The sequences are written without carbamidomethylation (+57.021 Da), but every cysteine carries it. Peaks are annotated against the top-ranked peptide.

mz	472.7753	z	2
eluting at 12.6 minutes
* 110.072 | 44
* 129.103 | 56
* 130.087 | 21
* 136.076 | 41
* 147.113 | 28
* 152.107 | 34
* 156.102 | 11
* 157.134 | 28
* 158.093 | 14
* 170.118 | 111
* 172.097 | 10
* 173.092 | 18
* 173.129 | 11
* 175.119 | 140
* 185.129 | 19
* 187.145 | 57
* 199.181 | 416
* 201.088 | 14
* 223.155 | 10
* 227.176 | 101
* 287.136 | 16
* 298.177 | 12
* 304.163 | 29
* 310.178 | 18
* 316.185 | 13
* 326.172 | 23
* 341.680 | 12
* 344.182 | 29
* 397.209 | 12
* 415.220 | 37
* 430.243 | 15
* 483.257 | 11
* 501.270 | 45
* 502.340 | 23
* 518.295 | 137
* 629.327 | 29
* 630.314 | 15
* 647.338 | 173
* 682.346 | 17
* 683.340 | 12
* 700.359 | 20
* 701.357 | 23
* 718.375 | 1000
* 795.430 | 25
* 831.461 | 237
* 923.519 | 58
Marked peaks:
y(1) 175.119
y(2) 304.163
y(3) 518.295
y(4) 647.338
y(5) 718.375
y(6) 831.461
b(2) 227.176
y(1)-17 158.093
y(2)-17 287.136
y(3)-17 501.270
y(4)-18 629.327
y(4)-17 630.314
y(5)-18 700.359
a(2) 199.181
LA-28 internal 157.134
AE-28 internal 173.092
LA internal 185.129
AE internal 201.088
EK(hib)-28 internal 316.185
EK(hib)-18 internal 326.172
EK(hib) internal 344.182
AEK(hib)-18 internal 397.209
AEK(hib) internal 415.220
Matches:
#1 LLAEK(hib)ER (90%)
Modified residues: hydroxyisobutyrylation on K5; Chemical formula: C41H73N11O14; Calculated monoisotopic mass: 943.5338 Da; Error: +2.3 ppm; Matched intensity: 80%; Bond coverage: 6 of 6; Observed mass: 943.536 Da

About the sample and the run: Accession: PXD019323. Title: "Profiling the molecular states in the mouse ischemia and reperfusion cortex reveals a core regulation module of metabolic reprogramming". Species of origin: Mus musculus. Proteolysis: trypsin. Mass spectrometer Q Exactive Plus, fragmentation HCD.